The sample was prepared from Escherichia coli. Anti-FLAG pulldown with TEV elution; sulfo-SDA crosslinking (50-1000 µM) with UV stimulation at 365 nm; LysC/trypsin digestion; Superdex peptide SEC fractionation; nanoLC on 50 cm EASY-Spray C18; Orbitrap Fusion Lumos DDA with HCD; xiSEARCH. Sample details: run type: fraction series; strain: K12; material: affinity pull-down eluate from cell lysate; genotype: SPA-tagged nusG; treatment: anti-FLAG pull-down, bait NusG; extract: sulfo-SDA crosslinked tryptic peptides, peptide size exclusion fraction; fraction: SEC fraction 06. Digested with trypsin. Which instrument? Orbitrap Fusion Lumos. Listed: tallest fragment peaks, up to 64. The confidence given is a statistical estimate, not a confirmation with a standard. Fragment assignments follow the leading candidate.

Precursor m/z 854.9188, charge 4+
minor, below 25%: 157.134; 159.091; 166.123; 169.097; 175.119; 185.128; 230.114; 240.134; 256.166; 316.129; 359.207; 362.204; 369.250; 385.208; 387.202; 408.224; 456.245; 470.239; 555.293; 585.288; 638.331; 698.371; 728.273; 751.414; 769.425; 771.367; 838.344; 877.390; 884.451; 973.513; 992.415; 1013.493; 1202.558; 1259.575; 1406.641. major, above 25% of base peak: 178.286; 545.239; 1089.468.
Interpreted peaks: 362.204 is y3, 877.390 is y7, 992.415 is y8, 1089.468 is y9, 545.239 is y9++, 1202.558 is y10, 1259.575 is y11, 1406.641 is y12, 185.128 is b2, 256.166 is b3, 369.250 is b4, 698.371 is b7, 884.451 is b8, 1013.493 is b9, 157.134 is a2, 169.097 is PA internal, 230.114 is TQ internal, 240.134 is APA internal, 316.129 is EW internal, 385.208 is AAIE internal, 387.202 is PAAF internal, 408.224 is PAPAA internal, 555.293 is PAPAAF internal, 728.273 is PDQEEE internal, 159.091 is immonium W
Putative IDs:
#1 LAAIEAEWETQPAPAAFTLFGIPDQEEETNK | 90%
Modifications: none; Bond coverage: 13 of 30; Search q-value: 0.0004; Source protein: Cytochrome bd-I ubiquinol oxidase subunit 1 (cydA, P0ABJ9); Location: 253-283; Species: Escherichia coli; Measured neutral mass: 3415.646 Da